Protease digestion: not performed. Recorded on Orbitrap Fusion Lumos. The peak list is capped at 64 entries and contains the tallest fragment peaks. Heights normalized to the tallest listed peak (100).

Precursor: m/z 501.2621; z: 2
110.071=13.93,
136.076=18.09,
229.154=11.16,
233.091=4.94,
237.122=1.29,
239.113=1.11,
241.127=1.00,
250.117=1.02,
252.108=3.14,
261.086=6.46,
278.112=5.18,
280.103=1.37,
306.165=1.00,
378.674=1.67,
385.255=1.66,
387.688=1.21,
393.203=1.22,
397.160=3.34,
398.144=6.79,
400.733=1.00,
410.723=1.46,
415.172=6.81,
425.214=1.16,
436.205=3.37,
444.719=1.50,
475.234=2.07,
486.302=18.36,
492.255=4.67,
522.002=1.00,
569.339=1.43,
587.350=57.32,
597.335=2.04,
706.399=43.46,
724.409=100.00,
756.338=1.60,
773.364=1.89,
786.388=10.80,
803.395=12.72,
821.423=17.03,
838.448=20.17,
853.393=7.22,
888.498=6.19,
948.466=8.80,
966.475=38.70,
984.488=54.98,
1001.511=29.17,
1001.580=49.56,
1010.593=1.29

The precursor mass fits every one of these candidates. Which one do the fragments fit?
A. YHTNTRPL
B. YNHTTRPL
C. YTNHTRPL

The answer is B. Match counts for b and y ions: 5 for A, 9 for B and 5 for C.

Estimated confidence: confident
Matched peaks: {"724.409": "y6", "587.350": "y5", "706.399": "y6-H2O", "1001.511": "p", "838.448": "y7", "486.302": "y4", "136.076": "immonium Y", "821.423": "y7-NH3", "110.071": "immonium H", "229.154": "y2", "853.393": "b7-NH3", "415.172": "b3", "398.144": "b3-NH3", "261.086": "b2-NH3", "278.112": "b2", "492.255": "p-H2O++", "397.160": "b3-H2O", "252.108": "int NH", "773.364": "b6", "378.674": "b6-NH3++", "385.255": "y3", "756.338": "b6-NH3", "410.723": "y7-H2O++", "569.339": "y5-H2O", "239.113": "int HT", "250.117": "a2"}